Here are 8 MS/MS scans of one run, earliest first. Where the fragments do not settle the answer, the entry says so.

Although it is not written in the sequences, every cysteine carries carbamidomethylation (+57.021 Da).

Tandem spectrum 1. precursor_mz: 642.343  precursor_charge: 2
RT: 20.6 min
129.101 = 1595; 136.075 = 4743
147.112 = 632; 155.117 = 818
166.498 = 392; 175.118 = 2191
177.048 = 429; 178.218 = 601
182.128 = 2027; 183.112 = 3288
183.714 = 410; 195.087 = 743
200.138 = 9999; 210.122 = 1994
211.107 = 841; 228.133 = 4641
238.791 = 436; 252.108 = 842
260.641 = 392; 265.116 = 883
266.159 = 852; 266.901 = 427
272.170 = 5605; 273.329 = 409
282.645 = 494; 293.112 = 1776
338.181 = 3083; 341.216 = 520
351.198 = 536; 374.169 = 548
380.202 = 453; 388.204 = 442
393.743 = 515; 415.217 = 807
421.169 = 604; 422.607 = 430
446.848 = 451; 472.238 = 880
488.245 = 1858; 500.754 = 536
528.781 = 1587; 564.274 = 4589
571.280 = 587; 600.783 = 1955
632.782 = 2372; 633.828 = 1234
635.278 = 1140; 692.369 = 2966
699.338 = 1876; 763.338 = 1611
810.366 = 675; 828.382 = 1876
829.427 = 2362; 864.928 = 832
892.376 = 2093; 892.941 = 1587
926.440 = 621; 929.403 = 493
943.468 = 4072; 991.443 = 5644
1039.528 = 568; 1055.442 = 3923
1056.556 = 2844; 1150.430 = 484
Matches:
#1 NIINHKPEYR | high, 99%
Chemical formula: C57H90N18O16
Bond coverage: 7 of 9
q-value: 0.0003
Observed mass: 1282.671 Da
Labelled peaks:
129.101 = 1595 n/a; 136.075 = 4743 Y immonium
147.112 = 632 n/a; 155.117 = 818 n/a
166.498 = 392 n/a; 175.118 = 2191 y1
177.048 = 429 n/a; 178.218 = 601 n/a
182.128 = 2027 n/a; 183.112 = 3288 n/a
183.714 = 410 n/a; 195.087 = 743 n/a
200.138 = 9999 a2; 210.122 = 1994 b2-18
211.107 = 841 b2-17; 228.133 = 4641 b2
238.791 = 436 n/a; 252.108 = 842 internal-NH
260.641 = 392 n/a; 265.116 = 883 internal-EY-28
266.159 = 852 internal-HK; 266.901 = 427 n/a
272.170 = 5605 n/a; 273.329 = 409 n/a
282.645 = 494 n/a; 293.112 = 1776 internal-EY
338.181 = 3083 y2; 341.216 = 520 b3
351.198 = 536 n/a; 374.169 = 548 n/a
380.202 = 453 internal-NHK; 388.204 = 442 n/a
393.743 = 515 n/a; 415.217 = 807 y6^2
421.169 = 604 n/a; 422.607 = 430 n/a
446.848 = 451 n/a; 472.238 = 880 y7^2
488.245 = 1858 n/a; 500.754 = 536 n/a
528.781 = 1587 y8^2; 564.274 = 4589 y4
571.280 = 587 n/a; 600.783 = 1955 n/a
632.782 = 2372 n/a; 633.828 = 1234 precursor-17^2
635.278 = 1140 n/a; 692.369 = 2966 y5
699.338 = 1876 n/a; 763.338 = 1611 n/a
810.366 = 675 n/a; 828.382 = 1876 n/a
829.427 = 2362 y6; 864.928 = 832 n/a
892.376 = 2093 n/a; 892.941 = 1587 n/a
926.440 = 621 y7-17; 929.403 = 493 n/a
943.468 = 4072 y7; 991.443 = 5644 n/a
1039.528 = 568 y8-17; 1055.442 = 3923 n/a
1056.556 = 2844 y8; 1150.430 = 484 n/a
Likely interfering peptide: QVYEQM[Oxidation]SEPR (2+, m/z 641.79): 272.170 (y2), 488.245 (y4), 635.278 (y5), 763.338 (y6), 892.376 (y7), 1055.442 (y8)

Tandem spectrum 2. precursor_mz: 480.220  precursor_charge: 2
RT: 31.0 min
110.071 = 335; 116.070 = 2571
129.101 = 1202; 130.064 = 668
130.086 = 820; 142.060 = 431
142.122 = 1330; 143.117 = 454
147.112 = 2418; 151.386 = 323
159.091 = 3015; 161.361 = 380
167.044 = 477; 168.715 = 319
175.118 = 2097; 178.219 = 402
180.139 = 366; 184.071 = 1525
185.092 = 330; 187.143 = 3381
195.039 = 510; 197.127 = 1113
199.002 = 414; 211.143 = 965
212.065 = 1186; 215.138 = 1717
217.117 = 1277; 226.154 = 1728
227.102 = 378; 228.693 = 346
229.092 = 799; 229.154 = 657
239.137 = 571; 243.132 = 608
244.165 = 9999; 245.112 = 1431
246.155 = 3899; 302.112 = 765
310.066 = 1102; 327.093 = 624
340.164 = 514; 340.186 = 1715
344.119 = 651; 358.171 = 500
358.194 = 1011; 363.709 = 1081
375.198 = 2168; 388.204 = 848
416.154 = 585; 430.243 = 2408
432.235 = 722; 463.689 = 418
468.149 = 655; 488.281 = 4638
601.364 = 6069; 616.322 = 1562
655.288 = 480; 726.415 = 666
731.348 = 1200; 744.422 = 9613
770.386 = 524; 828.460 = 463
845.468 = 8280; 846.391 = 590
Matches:
#1 NNDWWPK | high, 99%
Chemical formula: C45H58N12O12
Bond coverage: 5 of 6
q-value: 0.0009
Observed mass: 958.425 Da
Labelled peaks:
110.071 = 335 n/a; 116.070 = 2571 n/a
129.101 = 1202 y1-18; 130.064 = 668 n/a
130.086 = 820 y1-17; 142.060 = 431 n/a
142.122 = 1330 n/a; 143.117 = 454 n/a
147.112 = 2418 y1; 151.386 = 323 n/a
159.091 = 3015 W immonium; 161.361 = 380 n/a
167.044 = 477 n/a; 168.715 = 319 n/a
175.118 = 2097 n/a; 178.219 = 402 n/a
180.139 = 366 n/a; 184.071 = 1525 n/a
185.092 = 330 n/a; 187.143 = 3381 n/a
195.039 = 510 n/a; 197.127 = 1113 n/a
199.002 = 414 n/a; 211.143 = 965 n/a
212.065 = 1186 b2-17; 215.138 = 1717 n/a
217.117 = 1277 n/a; 226.154 = 1728 y2-18
227.102 = 378 n/a; 228.693 = 346 n/a
229.092 = 799 b2; 229.154 = 657 n/a
239.137 = 571 n/a; 243.132 = 608 n/a
244.165 = 9999 y2; 245.112 = 1431 n/a
246.155 = 3899 n/a; 302.112 = 765 n/a
310.066 = 1102 n/a; 327.093 = 624 b3-17
340.164 = 514 n/a; 340.186 = 1715 n/a
344.119 = 651 b3; 358.171 = 500 n/a
358.194 = 1011 n/a; 363.709 = 1081 n/a
375.198 = 2168 n/a; 388.204 = 848 n/a
416.154 = 585 internal-NDW; 430.243 = 2408 y3
432.235 = 722 n/a; 463.689 = 418 n/a
468.149 = 655 n/a; 488.281 = 4638 n/a
601.364 = 6069 n/a; 616.322 = 1562 y4
655.288 = 480 n/a; 726.415 = 666 n/a
731.348 = 1200 y5; 744.422 = 9613 n/a
770.386 = 524 n/a; 828.460 = 463 n/a
845.468 = 8280 n/a; 846.391 = 590 n/a

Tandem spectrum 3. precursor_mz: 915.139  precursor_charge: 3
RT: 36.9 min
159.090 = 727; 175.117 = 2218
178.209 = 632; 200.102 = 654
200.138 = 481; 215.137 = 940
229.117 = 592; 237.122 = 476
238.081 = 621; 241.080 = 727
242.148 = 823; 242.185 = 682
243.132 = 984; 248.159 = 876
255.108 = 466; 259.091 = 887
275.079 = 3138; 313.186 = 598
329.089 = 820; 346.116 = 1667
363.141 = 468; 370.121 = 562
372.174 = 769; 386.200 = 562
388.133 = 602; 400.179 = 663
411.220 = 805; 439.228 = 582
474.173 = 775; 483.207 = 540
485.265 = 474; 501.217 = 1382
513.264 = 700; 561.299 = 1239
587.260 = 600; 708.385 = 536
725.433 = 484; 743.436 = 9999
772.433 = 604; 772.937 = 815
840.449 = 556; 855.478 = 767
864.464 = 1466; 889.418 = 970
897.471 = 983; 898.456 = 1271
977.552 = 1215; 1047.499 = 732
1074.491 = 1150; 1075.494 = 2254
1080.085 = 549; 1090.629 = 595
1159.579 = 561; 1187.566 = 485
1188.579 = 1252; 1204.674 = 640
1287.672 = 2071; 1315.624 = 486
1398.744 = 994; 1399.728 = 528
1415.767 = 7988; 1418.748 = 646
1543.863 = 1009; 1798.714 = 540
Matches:
#1 NCAQILEEEIKPNNLIFRPPYGK | high, 99%
Chemical formula: C123H195N33O36S
Bond coverage: 11 of 22
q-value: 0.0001
Observed mass: 2742.395 Da
Labelled peaks:
159.090 = 727 n/a; 175.117 = 2218 n/a
178.209 = 632 n/a; 200.102 = 654 n/a
200.138 = 481 n/a; 215.137 = 940 n/a
229.117 = 592 n/a; 237.122 = 476 n/a
238.081 = 621 n/a; 241.080 = 727 n/a
242.148 = 823 n/a; 242.185 = 682 n/a
243.132 = 984 n/a; 248.159 = 876 n/a
255.108 = 466 n/a; 259.091 = 887 n/a
275.079 = 3138 b2; 313.186 = 598 internal-AQI
329.089 = 820 b3-17; 346.116 = 1667 b3
363.141 = 468 n/a; 370.121 = 562 internal-EEE-18
372.174 = 769 internal-LEE; 386.200 = 562 n/a
388.133 = 602 internal-EEE; 400.179 = 663 n/a
411.220 = 805 n/a; 439.228 = 582 internal-PNNL
474.173 = 775 b4; 483.207 = 540 n/a
485.265 = 474 n/a; 501.217 = 1382 internal-LEEE
513.264 = 700 n/a; 561.299 = 1239 y5
587.260 = 600 b5; 708.385 = 536 y12^2
725.433 = 484 n/a; 743.436 = 9999 n/a
772.433 = 604 y13^2; 772.937 = 815 y13^2 iso1
840.449 = 556 n/a; 855.478 = 767 n/a
864.464 = 1466 y7; 889.418 = 970 n/a
897.471 = 983 n/a; 898.456 = 1271 n/a
977.552 = 1215 y8; 1047.499 = 732 n/a
1074.491 = 1150 n/a; 1075.494 = 2254 n/a
1080.085 = 549 n/a; 1090.629 = 595 y9
1159.579 = 561 n/a; 1187.566 = 485 n/a
1188.579 = 1252 n/a; 1204.674 = 640 y10
1287.672 = 2071 n/a; 1315.624 = 486 n/a
1398.744 = 994 y12-17; 1399.728 = 528 n/a
1415.767 = 7988 y12; 1418.748 = 646 n/a
1543.863 = 1009 y13; 1798.714 = 540 n/a

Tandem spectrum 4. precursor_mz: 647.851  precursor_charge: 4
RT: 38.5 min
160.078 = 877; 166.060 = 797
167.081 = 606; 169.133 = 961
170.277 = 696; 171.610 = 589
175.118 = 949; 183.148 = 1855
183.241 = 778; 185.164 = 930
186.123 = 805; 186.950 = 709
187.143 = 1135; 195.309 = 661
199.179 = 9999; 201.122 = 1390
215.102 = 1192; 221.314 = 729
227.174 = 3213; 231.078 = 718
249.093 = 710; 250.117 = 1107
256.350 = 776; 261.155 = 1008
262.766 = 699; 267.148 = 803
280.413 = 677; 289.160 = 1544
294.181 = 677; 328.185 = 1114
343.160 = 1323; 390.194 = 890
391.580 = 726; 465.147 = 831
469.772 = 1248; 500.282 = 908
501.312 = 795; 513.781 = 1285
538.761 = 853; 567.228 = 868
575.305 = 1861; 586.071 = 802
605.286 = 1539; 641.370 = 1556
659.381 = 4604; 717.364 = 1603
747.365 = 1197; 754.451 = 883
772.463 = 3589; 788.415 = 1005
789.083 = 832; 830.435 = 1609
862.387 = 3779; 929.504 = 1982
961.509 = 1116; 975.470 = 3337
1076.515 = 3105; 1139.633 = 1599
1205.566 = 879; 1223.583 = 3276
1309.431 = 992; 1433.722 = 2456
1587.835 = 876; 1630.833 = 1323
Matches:
#1 LIVDINYKPVPIFTIDDNKENK | fairly high, 90%
Chemical formula: C119H190N28O36
Bond coverage: 9 of 21
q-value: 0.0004
Observed mass: 2587.375 Da
Labelled peaks:
160.078 = 877 n/a; 166.060 = 797 n/a
167.081 = 606 n/a; 169.133 = 961 n/a
170.277 = 696 n/a; 171.610 = 589 n/a
175.118 = 949 n/a; 183.148 = 1855 n/a
183.241 = 778 n/a; 185.164 = 930 n/a
186.123 = 805 n/a; 186.950 = 709 n/a
187.143 = 1135 n/a; 195.309 = 661 n/a
199.179 = 9999 a2; 201.122 = 1390 n/a
215.102 = 1192 n/a; 221.314 = 729 n/a
227.174 = 3213 b2; 231.078 = 718 n/a
249.093 = 710 n/a; 250.117 = 1107 n/a
256.350 = 776 n/a; 261.155 = 1008 y2
262.766 = 699 n/a; 267.148 = 803 n/a
280.413 = 677 n/a; 289.160 = 1544 n/a
294.181 = 677 internal-PVP; 328.185 = 1114 internal-IVD
343.160 = 1323 internal-DIN; 390.194 = 890 y3
391.580 = 726 n/a; 465.147 = 831 n/a
469.772 = 1248 n/a; 500.282 = 908 y4-18
501.312 = 795 n/a; 513.781 = 1285 n/a
538.761 = 853 y9^2; 567.228 = 868 n/a
575.305 = 1861 n/a; 586.071 = 802 n/a
605.286 = 1539 n/a; 641.370 = 1556 n/a
659.381 = 4604 n/a; 717.364 = 1603 y12^2
747.365 = 1197 y6; 754.451 = 883 n/a
772.463 = 3589 n/a; 788.415 = 1005 n/a
789.083 = 832 n/a; 830.435 = 1609 n/a
862.387 = 3779 y7; 929.504 = 1982 n/a
961.509 = 1116 n/a; 975.470 = 3337 y8
1076.515 = 3105 y9; 1139.633 = 1599 n/a
1205.566 = 879 y10-18; 1223.583 = 3276 y10
1309.431 = 992 n/a; 1433.722 = 2456 y12
1587.835 = 876 n/a; 1630.833 = 1323 n/a

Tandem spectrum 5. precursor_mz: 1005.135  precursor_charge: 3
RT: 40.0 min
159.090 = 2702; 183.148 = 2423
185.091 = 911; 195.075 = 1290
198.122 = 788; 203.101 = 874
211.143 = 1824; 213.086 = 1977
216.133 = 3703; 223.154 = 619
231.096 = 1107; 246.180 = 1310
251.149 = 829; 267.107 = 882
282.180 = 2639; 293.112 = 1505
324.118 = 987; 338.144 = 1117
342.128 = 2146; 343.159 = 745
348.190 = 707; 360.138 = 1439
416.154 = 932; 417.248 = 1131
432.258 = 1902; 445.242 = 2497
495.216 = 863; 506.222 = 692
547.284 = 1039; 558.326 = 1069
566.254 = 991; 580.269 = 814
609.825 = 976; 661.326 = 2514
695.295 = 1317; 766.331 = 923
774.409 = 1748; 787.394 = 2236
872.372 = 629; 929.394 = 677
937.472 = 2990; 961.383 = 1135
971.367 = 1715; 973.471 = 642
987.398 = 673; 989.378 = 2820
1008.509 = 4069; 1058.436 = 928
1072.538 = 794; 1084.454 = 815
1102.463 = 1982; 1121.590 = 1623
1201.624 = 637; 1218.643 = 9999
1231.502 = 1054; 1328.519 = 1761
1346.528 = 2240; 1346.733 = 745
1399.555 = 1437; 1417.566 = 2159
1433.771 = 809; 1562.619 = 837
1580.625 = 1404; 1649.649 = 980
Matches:
#1 ETEYEAEHIEDAYSKPLAYINDWVK | high, 99%
Chemical formula: C137H197N31O46
Bond coverage: 18 of 24
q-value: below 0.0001
Observed mass: 3012.383 Da
Labelled peaks:
159.090 = 2702 W immonium; 183.148 = 2423 internal-PL-28
185.091 = 911 n/a; 195.075 = 1290 n/a
198.122 = 788 internal-SK-18; 203.101 = 874 a2
211.143 = 1824 internal-PL; 213.086 = 1977 b2-18
216.133 = 3703 internal-SK; 223.154 = 619 internal-HI-28
231.096 = 1107 b2; 246.180 = 1310 y2
251.149 = 829 internal-HI; 267.107 = 882 internal-EH
282.180 = 2639 internal-PLA; 293.112 = 1505 internal-EY
324.118 = 987 n/a; 338.144 = 1117 internal-AEH
342.128 = 2146 b3-18; 343.159 = 745 internal-IND
348.190 = 707 internal-LAY; 360.138 = 1439 b3
416.154 = 932 internal-NDW; 417.248 = 1131 n/a
432.258 = 1902 y3; 445.242 = 2497 internal-PLAY
495.216 = 863 internal-HIED; 506.222 = 692 internal-YIND
547.284 = 1039 y4; 558.326 = 1069 internal-PLAYI
566.254 = 991 n/a; 580.269 = 814 n/a
609.825 = 976 y10^2; 661.326 = 2514 y5
695.295 = 1317 n/a; 766.331 = 923 n/a
774.409 = 1748 y6; 787.394 = 2236 n/a
872.372 = 629 n/a; 929.394 = 677 n/a
937.472 = 2990 y7; 961.383 = 1135 a8
971.367 = 1715 b8-18; 973.471 = 642 n/a
987.398 = 673 n/a; 989.378 = 2820 b8
1008.509 = 4069 y8; 1058.436 = 928 n/a
1072.538 = 794 y18-18^2; 1084.454 = 815 b9-18
1102.463 = 1982 b9; 1121.590 = 1623 y9
1201.624 = 637 y10-17; 1218.643 = 9999 y10
1231.502 = 1054 b10; 1328.519 = 1761 b11-18
1346.528 = 2240 b11; 1346.733 = 745 y11
1399.555 = 1437 b12-18; 1417.566 = 2159 b12
1433.771 = 809 y12; 1562.619 = 837 b13-18
1580.625 = 1404 b13; 1649.649 = 980 b14-18

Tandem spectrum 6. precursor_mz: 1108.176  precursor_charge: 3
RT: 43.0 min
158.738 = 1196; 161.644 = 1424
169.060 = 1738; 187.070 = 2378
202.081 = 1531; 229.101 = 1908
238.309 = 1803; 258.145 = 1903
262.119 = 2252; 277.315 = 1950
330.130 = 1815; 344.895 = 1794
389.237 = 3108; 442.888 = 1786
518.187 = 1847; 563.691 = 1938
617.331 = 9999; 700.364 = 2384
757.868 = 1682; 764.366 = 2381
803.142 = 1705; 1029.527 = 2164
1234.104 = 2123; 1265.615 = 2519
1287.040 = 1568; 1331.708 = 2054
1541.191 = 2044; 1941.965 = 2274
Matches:
#1 EGFNSEEASEVIHKEIEEATSLEM[Oxidation]PMLEK | low, 60%
Observed mass: 3321.506 Da
Labelled peaks:
158.738 = 1196 n/a; 161.644 = 1424 n/a
169.060 = 1738 b2-18; 187.070 = 2378 b2
202.081 = 1531 internal-NS; 229.101 = 1908 internal-PM
238.309 = 1803 n/a; 258.145 = 1903 y2-18
262.119 = 2252 internal-FN; 277.315 = 1950 n/a
330.130 = 1815 internal-EEA; 344.895 = 1794 n/a
389.237 = 3108 y3; 442.888 = 1786 n/a
518.187 = 1847 b5-17; 563.691 = 1938 n/a
617.331 = 9999 y5; 700.364 = 2384 y6-64
757.868 = 1682 n/a; 764.366 = 2381 y6
803.142 = 1705 n/a; 1029.527 = 2164 y9-64
1234.104 = 2123 n/a; 1265.615 = 2519 y11
1287.040 = 1568 n/a; 1331.708 = 2054 n/a
1541.191 = 2044 n/a; 1941.965 = 2274 n/a

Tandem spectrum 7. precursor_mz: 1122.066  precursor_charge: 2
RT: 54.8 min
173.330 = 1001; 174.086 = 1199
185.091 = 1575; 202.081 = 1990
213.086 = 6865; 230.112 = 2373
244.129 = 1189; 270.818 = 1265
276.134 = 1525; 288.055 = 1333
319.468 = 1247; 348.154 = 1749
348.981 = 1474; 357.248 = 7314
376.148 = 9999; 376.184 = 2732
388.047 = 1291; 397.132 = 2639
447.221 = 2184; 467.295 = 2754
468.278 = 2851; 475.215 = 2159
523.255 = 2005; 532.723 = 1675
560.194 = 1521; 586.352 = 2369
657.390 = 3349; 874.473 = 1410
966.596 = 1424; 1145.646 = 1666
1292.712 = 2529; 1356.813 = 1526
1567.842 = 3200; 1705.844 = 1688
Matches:
#1 NSPDYVFQFLDFLATQPIK | fairly high, 90%
Chemical formula: C107H155N23O30
Bond coverage: 7 of 18
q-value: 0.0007
Observed mass: 2242.117 Da
Labelled peaks:
173.330 = 1001 n/a; 174.086 = 1199 a2
185.091 = 1575 n/a; 202.081 = 1990 b2
213.086 = 6865 n/a; 230.112 = 2373 n/a
244.129 = 1189 n/a; 270.818 = 1265 n/a
276.134 = 1525 n/a; 288.055 = 1333 n/a
319.468 = 1247 n/a; 348.154 = 1749 n/a
348.981 = 1474 n/a; 357.248 = 7314 y3
376.148 = 9999 internal-PDY; 376.184 = 2732 internal-FLD
388.047 = 1291 n/a; 397.132 = 2639 b4-17
447.221 = 2184 internal-DFLA; 467.295 = 2754 y4-18
468.278 = 2851 y4-17; 475.215 = 2159 internal-PDYV
523.255 = 2005 internal-FLDF; 532.723 = 1675 n/a
560.194 = 1521 b5-17; 586.352 = 2369 y5
657.390 = 3349 y6; 874.473 = 1410 n/a
966.596 = 1424 n/a; 1145.646 = 1666 y10
1292.712 = 2529 y11; 1356.813 = 1526 n/a
1567.842 = 3200 y13; 1705.844 = 1688 n/a

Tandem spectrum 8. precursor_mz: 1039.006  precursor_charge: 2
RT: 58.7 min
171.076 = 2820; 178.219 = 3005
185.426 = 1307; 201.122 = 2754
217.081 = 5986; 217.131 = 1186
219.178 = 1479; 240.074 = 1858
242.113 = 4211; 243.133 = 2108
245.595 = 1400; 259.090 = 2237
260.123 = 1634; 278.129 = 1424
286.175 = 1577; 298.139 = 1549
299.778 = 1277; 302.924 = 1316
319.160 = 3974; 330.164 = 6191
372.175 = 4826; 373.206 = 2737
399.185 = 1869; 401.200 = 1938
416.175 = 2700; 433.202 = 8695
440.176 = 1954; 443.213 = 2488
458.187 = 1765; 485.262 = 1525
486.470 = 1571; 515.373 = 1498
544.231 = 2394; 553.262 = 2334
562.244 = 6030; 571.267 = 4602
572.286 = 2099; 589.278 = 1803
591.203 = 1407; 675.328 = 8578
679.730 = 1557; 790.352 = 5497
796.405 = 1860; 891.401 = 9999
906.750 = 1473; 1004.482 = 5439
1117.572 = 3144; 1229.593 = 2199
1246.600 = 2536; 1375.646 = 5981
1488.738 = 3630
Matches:
#1 TDLSTAIEELLTDIENGDK | high, 99%
Chemical formula: C87H145N21O37
Bond coverage: 13 of 18
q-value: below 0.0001
Observed mass: 2075.997 Da
Labelled peaks:
171.076 = 2820 n/a; 178.219 = 3005 n/a
185.426 = 1307 n/a; 201.122 = 2754 internal-LS
217.081 = 5986 b2; 217.131 = 1186 n/a
219.178 = 1479 n/a; 240.074 = 1858 n/a
242.113 = 4211 internal-STA-18; 243.133 = 2108 internal-IE
245.595 = 1400 n/a; 259.090 = 2237 internal-EE
260.123 = 1634 internal-STA; 278.129 = 1424 n/a
286.175 = 1577 internal-TAI; 298.139 = 1549 n/a
299.778 = 1277 n/a; 302.924 = 1316 n/a
319.160 = 3974 y3; 330.164 = 6191 b3
372.175 = 4826 internal-IEE; 373.206 = 2737 internal-LSTA
399.185 = 1869 b4-18; 401.200 = 1938 n/a
416.175 = 2700 y4-17; 433.202 = 8695 y4
440.176 = 1954 n/a; 443.213 = 2488 internal-AIEE
458.187 = 1765 n/a; 485.262 = 1525 internal-IEEL
486.470 = 1571 n/a; 515.373 = 1498 n/a
544.231 = 2394 y5-18; 553.262 = 2334 n/a
562.244 = 6030 y5; 571.267 = 4602 b6-18
572.286 = 2099 n/a; 589.278 = 1803 b6
591.203 = 1407 n/a; 675.328 = 8578 y6
679.730 = 1557 n/a; 790.352 = 5497 y7
796.405 = 1860 n/a; 891.401 = 9999 y8
906.750 = 1473 n/a; 1004.482 = 5439 y9
1117.572 = 3144 y10; 1229.593 = 2199 y11-17
1246.600 = 2536 y11; 1375.646 = 5981 y12
1488.738 = 3630 y13

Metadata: Biological source: Flavobacterium johnsoniae UW101. Experimental condition: strain: UW101; material: soluble fraction; extract: SDS-PAGE gel bands, trypsin digest. Proteins were cut into peptides with trypsin. Data acquired on Orbitrap Fusion Lumos.